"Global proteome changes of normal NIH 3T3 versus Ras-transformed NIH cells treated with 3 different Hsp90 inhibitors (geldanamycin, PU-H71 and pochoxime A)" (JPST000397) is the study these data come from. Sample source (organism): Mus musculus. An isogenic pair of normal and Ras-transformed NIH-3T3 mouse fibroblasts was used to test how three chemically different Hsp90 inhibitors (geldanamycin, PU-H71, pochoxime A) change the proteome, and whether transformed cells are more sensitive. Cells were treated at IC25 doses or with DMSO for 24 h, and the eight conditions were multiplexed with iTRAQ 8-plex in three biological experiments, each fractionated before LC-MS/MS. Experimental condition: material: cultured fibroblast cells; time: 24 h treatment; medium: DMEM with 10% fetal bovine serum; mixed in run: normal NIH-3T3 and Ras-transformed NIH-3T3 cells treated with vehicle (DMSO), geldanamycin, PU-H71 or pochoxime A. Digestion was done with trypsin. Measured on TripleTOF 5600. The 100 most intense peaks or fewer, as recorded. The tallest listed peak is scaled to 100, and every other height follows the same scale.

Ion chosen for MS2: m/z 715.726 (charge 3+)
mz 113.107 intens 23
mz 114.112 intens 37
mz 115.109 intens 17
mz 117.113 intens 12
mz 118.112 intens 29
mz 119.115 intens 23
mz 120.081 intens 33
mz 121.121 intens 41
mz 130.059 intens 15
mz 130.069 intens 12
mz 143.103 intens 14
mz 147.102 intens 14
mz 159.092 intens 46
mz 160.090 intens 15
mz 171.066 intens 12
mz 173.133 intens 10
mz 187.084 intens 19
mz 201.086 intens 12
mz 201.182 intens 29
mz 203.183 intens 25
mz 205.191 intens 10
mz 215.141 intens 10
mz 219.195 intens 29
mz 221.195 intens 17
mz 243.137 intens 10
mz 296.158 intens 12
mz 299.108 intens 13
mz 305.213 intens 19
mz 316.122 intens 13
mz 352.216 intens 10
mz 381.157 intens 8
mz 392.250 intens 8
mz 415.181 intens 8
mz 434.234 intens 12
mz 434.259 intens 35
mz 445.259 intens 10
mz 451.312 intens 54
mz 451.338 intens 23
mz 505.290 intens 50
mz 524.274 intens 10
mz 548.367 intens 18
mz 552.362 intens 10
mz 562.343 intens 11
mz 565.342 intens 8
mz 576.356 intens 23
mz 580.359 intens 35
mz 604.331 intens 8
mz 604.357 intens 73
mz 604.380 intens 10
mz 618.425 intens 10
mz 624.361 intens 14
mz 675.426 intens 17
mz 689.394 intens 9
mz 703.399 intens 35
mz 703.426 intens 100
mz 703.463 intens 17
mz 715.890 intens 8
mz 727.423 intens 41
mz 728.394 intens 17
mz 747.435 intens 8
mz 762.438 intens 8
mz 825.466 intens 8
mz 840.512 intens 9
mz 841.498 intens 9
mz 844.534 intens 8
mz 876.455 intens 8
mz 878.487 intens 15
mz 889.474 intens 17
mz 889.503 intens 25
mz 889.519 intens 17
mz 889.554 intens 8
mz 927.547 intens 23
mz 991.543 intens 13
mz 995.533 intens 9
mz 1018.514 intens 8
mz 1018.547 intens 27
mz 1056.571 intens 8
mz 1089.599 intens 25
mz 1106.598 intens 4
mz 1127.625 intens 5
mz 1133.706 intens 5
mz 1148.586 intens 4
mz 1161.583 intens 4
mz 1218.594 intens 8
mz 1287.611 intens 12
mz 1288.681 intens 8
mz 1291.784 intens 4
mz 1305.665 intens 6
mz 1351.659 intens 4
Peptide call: [iTRAQ8plex]-EAVVWEAESLFEK[iTRAQ8plex] (confidence 0.99)
Elemental formula: C85[13C]14H153N21[15N]2O29 | Monoisotopic mass: 2144.1615 Da | Backbone bonds with an ion: 12 of 12 | Protein match: Nucleolar protein 6 (Nol6, Q8R5K4) | Residues: 605-617
Peak identities: 113.107 is reporter ion | 114.112 is reporter ion | 115.109 is reporter ion | 117.113 is reporter ion | 118.112 is reporter ion | 119.115 is reporter ion | 121.121 is reporter ion | 159.092 is imm. W | 201.086 is int. EA | 305.213 is cleaved tag | 434.259 is b1 | 451.312 is y1 | 505.290 is b2 | 562.343 is y2-H2O | 576.356 is a3 | 580.359 is y2 | 604.357 is b3 | 703.426 is b4 | 727.423 is y3 | 840.512 is y4 | 889.503 is b5 | 927.547 is y5 | 1018.547 is b6 | 1056.571 is y6 | 1089.599 is b7 | 1127.625 is y7 | 1305.665 is b9